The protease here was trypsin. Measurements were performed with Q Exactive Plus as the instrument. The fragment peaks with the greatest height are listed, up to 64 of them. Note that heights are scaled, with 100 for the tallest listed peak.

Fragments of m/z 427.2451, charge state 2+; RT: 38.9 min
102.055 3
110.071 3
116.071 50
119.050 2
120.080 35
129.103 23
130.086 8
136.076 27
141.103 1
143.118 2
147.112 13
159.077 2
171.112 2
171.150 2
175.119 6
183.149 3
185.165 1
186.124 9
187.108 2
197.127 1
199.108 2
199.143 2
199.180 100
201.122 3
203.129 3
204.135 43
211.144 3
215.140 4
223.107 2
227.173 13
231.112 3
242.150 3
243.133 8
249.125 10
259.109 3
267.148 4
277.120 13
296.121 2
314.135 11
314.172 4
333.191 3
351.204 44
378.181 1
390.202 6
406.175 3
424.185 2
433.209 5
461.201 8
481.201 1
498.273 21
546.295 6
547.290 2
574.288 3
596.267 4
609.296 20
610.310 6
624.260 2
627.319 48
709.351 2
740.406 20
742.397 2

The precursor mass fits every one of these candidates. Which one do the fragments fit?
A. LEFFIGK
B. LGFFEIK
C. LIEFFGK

C: LIEFFGK. b and y ions that find a matching peak: 5 for A, 3 for B and 7 for C.

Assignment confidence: 0.99
Fragment ions: E immonium 102.06 | F immonium 120.08 | y1-H2O+ 129.10 | y1-NH3+ 130.09 | y1+ 147.11 | y2-H2O+ 186.12 | y2-NH3+ 187.11 | a2+ 199.18 | y2+ 204.14 | internal-IE-CO 215.14 | b2+ 227.17 | internal-IE 243.13 | internal-EF-CO 249.13 | internal-EF-H2O 259.11 | internal-EF 277.12 | y3-H2O+ 333.19 | y3+ 351.20 | internal-IEF 390.20 | internal-EFF-H2O 406.18 | internal-EFF 424.19 | y4+ 498.27 | y5-H2O+ 609.30 | y5+ 627.32 | y6+ 740.41